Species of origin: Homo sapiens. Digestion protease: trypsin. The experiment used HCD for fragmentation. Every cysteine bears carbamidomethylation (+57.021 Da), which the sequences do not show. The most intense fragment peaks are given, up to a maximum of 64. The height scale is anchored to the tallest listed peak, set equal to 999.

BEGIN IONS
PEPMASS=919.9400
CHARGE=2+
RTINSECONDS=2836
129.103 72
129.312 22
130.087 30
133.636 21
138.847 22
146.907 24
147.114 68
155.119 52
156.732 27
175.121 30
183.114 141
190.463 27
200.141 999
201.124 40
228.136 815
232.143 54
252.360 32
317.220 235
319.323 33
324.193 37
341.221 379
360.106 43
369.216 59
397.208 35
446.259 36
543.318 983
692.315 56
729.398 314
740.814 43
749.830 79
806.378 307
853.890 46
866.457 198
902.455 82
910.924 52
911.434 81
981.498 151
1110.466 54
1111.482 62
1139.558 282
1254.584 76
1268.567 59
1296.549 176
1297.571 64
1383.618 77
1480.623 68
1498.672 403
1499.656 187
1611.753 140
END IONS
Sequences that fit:
1) NLIDEDGTN[Deamidated]HWPEGLK	confident, 99%
Modifications: deamidation on N9
Elemental formula: C80H119N21O29
Theoretical neutral mass: 1837.8483 Da
Intensity explained: 86%
Bonds covered: 12 of 15
Species: Homo sapiens
Observed mass: 1837.865 Da
Ions assigned:
m/z 129.10: y1-H2O
m/z 130.09: y1-NH3
m/z 147.11: y1
m/z 200.14: a2
m/z 228.14: b2
m/z 317.22: y3
m/z 324.19: b3-NH3
m/z 341.22: b3
m/z 360.11: internal DED
m/z 397.21: internal PEGL
m/z 446.26: y4
m/z 543.32: y5
m/z 692.32: y12++
m/z 729.40: y6
m/z 740.81: y13-H2O++
m/z 749.83: y13++
m/z 806.38: y14++
m/z 866.46: y7
m/z 910.92: p-H2O++
m/z 911.43: p-NH3++
m/z 981.50: y8
m/z 1110.47: b10
m/z 1139.56: y10
m/z 1254.58: y11
m/z 1268.57: a11
m/z 1296.55: b11
m/z 1383.62: y12
m/z 1480.62: y13-H2O
m/z 1498.67: y13
m/z 1611.75: y14